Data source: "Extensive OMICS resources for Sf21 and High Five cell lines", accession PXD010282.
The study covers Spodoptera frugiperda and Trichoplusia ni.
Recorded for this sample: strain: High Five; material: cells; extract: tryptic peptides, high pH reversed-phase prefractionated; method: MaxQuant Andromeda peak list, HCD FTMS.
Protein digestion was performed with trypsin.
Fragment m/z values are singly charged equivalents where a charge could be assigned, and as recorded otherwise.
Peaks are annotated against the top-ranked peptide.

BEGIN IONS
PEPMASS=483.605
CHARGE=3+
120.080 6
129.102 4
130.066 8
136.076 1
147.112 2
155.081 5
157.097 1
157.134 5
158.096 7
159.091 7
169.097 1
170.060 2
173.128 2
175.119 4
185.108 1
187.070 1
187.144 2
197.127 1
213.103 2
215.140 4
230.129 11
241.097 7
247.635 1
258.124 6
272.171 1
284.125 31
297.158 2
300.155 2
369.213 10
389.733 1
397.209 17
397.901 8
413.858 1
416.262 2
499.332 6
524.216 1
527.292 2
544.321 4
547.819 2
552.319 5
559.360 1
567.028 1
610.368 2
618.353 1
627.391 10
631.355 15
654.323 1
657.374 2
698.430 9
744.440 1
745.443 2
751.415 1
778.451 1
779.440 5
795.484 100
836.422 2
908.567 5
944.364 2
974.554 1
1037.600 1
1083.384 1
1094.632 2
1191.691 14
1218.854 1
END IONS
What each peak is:
  147.112 y1
  499.332 y4
  627.391 y5
  698.430 y6
  795.484 y7
  908.567 y8
  1037.600 y9
  1094.632 y10
  547.819 y10++
  1191.691 y11
  397.901 y11+++
  258.124 b2
  654.323 b6
  129.102 y1-H2O
  610.368 y5-NH3
  778.451 y7-NH3
  389.733 y7-NH3++
  230.129 a2
  155.081 internal PG
  169.097 internal AP
  187.070 internal GE
  284.125 internal PGE
  297.158 internal PAQ
  300.155 internal GEI
  397.209 internal PGEI
  159.091 imm. W
Proposed sequence: WAPGEIPAQVRPK 99%
Mods: none
Molecular formula: C67H105N19O17
Theoretical neutral mass: 1447.7936 Da
Intensity explained: 68%
Cleavages seen: 9 of 12
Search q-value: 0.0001
Source protein: Titin isoform X1 (LOC113495447, A0A7E5VNR1)
Residues: 3732-3744